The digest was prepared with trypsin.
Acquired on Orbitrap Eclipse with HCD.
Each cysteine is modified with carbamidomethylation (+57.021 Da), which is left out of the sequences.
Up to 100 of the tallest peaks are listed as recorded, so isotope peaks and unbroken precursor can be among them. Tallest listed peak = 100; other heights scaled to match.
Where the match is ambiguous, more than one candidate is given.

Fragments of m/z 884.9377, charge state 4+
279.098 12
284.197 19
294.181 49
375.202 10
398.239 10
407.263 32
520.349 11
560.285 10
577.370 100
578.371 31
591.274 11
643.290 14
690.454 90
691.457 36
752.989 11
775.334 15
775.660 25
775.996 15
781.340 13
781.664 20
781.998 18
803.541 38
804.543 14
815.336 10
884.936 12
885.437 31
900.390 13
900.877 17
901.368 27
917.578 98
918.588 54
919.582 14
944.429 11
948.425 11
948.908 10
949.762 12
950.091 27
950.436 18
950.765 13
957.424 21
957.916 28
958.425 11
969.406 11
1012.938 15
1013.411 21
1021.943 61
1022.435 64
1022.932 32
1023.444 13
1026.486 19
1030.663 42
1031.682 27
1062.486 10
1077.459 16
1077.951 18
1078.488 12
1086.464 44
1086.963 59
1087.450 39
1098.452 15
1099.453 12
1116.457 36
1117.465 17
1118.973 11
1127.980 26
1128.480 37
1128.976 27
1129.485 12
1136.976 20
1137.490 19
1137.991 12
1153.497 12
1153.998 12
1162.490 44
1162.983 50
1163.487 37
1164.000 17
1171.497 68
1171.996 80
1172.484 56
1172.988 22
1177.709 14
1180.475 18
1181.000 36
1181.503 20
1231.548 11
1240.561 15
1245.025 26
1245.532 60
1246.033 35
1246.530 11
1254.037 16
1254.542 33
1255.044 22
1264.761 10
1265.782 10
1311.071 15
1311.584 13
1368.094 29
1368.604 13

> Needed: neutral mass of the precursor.
The m/z less the proton mass (1.00728), all multiplied by 4, is 3535.722 Da.

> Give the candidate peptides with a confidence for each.
EATGHFQESEPFSHTDLEETSFLNLLGIIFK
Chance of being right: 99%

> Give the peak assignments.
internal-LLG = 284.197, y2 = 294.181, internal-FLN = 375.202, internal-NLLG = 398.239, y3 = 407.263, y4 = 520.349, y5 = 577.370, y5+i = 578.371, b6 = 643.290, y6 = 690.454, y6+i = 691.457, y7 = 803.541, y7+i = 804.543, parent^4 = 884.936, b8 = 900.390, b16^2 = 900.877, y8 = 917.578, y8+i = 918.588, b17-18^2 = 948.425, b17-17^2 = 948.908, b17^2 = 957.424, b9-18 = 969.406, b18-18^2 = 1012.938, b18-17^2 = 1013.411, b18^2 = 1021.943, y9 = 1030.663, b19-18^2 = 1077.459, b19-18^2+i = 1077.951, b19^2 = 1086.464, b19^2+i = 1086.963, b10-18 = 1098.452, b10-18+i = 1099.453, b10 = 1116.457, b10+i = 1117.465, b20-18^2 = 1127.980, b20-18^2+i = 1128.480, b20-18^2+2i = 1128.976, b20-18^2+3i = 1129.485, b20^2 = 1136.976, b21-18^2 = 1171.497, b21-18^2+i = 1171.996, b22-18^2 = 1245.025, b22-17^2 = 1245.532, b22-17^2+i = 1246.033, b22-17^2+2i = 1246.530, b22^2 = 1254.037, b22^2+i = 1254.542, b22^2+2i = 1255.044, y11 = 1264.761

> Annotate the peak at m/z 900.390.
The peak at m/z 900.390 is assigned to b8, which represents the first 8 residues (EATGHFQE), charge 1+.

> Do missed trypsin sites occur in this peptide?
No, none.